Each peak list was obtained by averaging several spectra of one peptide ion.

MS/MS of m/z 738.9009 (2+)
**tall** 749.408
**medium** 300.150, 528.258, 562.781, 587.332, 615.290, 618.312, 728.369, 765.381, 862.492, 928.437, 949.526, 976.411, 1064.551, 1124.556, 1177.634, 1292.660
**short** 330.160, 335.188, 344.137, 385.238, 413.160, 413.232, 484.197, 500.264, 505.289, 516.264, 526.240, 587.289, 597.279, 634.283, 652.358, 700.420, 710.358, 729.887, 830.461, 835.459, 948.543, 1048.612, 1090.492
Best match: ALDLDSLPFGLSTK, 99%
PTMs: none | Formula: C67H109N15O22 | Matched intensity: 61% | Bond coverage: 9 of 13
Peak labels:
y7	749.408
y10	1064.551
y9	949.526
b3	300.150
b6	615.290
y8	862.492
y12	1292.660
b5	528.258
y11	1177.634
b7	728.369
b7-H2O	710.358
b6-H2O	597.279
y5	505.289
prec-H2O^2+	729.887
y6	652.358
b4	413.232
y3	335.188
a5	500.264
a4	385.238
a6	587.289
DLD internal	344.137

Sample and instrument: Sample origin: Zea mays. The spectra were recorded with CID fragmentation.